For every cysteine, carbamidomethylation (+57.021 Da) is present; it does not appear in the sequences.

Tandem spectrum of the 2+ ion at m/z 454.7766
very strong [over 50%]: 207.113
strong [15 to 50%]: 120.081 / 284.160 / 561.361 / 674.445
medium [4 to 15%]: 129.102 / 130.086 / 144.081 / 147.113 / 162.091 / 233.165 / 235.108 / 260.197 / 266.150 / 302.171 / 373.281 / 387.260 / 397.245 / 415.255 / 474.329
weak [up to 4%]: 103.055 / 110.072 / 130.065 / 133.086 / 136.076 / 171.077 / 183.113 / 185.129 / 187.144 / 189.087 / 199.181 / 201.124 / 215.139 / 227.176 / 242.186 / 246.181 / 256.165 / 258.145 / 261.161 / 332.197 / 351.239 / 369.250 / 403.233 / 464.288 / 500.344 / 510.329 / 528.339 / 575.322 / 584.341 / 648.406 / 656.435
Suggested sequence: SFLSTLIK - almost certain, 99%
Theoretical neutral mass: 907.5379 Da; Precursor error: +0.9 ppm; Intensity explained: 81%; Bond coverage: 6 of 7; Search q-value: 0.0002; Protein: TATA-box binding protein associated factor 4 (Taf4, E9QAP7); Position in protein: 556-563; Species: Mus musculus; Neutral mass: 907.539 Da; Order not shown by the fragments: S1-F2
Annotation:
120.081 immonium F
129.102 y1-H2O
130.086 y1-NH3
147.113 y1
171.077 int ST-H2O
183.113 int LS-H2O
187.144 int TL-CO
189.087 int ST
199.181 int LI-CO
201.124 int LS
207.113 a2
215.139 int TL
227.176 int LI
233.165 int FL-CO
235.108 b2
242.186 y2-H2O
260.197 y2
261.161 int FL
284.160 int LST-H2O
302.171 int LST
373.281 y3
415.255 int LSTL
474.329 y4
561.361 y5
656.435 y6-H2O
674.445 y6

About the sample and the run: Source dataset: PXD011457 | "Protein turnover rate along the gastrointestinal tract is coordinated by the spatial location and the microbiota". Sample species: Mus musculus. Epithelial cells were lysed in boiling SDS buffer, digested with LysC by FASP and fractionated by SAX into pH fractions. Mucus samples were prepared by FASP with guanidinium chloride. Analysis was by nanoLC-MS/MS on a Q Exactive. The sample: fraction: SAX fraction pH 11. Fragment ions were generated by HCD.